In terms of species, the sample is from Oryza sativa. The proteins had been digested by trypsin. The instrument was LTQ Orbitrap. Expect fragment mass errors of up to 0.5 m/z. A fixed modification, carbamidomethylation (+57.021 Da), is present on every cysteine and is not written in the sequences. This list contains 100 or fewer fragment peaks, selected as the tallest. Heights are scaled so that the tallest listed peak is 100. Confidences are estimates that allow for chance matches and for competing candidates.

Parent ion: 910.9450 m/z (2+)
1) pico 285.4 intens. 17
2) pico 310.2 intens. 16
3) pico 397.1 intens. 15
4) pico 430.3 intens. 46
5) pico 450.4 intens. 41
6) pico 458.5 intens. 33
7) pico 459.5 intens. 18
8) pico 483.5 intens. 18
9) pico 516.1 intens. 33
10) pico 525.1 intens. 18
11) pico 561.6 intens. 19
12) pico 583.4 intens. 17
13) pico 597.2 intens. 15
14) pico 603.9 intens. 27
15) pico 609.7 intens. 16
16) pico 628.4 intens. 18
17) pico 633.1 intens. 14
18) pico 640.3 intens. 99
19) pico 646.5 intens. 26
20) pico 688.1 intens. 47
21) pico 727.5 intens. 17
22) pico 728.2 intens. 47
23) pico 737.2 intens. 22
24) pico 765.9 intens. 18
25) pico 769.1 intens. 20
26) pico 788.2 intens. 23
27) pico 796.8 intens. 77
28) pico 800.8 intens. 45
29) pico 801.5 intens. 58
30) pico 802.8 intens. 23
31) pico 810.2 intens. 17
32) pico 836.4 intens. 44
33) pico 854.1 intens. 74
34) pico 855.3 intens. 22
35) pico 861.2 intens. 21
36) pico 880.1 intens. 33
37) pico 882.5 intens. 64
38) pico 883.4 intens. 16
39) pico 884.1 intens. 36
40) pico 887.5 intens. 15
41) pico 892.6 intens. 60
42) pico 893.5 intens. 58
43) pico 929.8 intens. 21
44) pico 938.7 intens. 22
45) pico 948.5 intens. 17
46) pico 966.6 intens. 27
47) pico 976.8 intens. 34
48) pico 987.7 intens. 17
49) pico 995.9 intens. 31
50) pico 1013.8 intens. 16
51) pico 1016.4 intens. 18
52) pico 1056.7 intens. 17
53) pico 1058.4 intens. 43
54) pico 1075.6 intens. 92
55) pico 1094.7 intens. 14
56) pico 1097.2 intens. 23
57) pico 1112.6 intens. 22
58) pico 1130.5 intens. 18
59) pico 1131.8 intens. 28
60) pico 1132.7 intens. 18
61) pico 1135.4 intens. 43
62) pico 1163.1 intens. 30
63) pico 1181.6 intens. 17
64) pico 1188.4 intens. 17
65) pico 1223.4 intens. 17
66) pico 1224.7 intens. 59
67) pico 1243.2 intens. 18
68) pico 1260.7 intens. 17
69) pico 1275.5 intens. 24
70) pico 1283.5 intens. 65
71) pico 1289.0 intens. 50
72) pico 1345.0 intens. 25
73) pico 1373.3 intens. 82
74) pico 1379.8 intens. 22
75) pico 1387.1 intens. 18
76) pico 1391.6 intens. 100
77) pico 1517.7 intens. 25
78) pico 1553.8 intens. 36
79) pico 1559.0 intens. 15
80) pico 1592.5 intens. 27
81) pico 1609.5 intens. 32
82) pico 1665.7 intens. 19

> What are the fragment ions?
y4 430.3, b6 633.1, y6 640.3, y7 727.5, b7-H2O 728.2, b9-H2O 948.5, b9 966.6, y10 1075.6, b10 1094.7, b11 1181.6, y11 1188.4, b12-H2O 1260.7, y12 1275.5, b13 1391.6

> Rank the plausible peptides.
ELDTSSIGYQSPLPADK
Certainty: 0.99